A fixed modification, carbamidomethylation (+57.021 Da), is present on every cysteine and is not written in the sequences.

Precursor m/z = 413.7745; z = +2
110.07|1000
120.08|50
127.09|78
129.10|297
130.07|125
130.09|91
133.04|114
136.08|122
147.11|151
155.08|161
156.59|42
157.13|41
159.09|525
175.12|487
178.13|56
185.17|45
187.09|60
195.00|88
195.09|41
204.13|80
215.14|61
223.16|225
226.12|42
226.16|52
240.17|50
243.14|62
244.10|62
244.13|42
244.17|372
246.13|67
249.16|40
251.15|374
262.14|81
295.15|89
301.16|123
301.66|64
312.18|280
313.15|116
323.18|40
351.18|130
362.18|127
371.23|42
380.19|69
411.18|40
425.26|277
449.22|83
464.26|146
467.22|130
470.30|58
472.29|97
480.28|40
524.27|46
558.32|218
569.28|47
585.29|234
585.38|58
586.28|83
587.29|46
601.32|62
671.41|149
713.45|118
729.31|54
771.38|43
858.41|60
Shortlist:
- Q[Deamidated]IKVIPK (70%)
Measured neutral mass: 825.534 Da
Assigned peaks:
129.10: y1-H2O
130.09: y1-NH3
147.11: y1
215.14: a2
226.16: y2-H2O
243.14: b2
244.17: y2
371.23: b3
470.30: b4

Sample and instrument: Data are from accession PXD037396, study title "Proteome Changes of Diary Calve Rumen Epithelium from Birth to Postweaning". The sample comes from Bos taurus. The sample: strain: Holstein; material: rumen epithelium. Digestion of the proteins employed trypsin. Instrument: Q Exactive HF; fragmentation: HCD.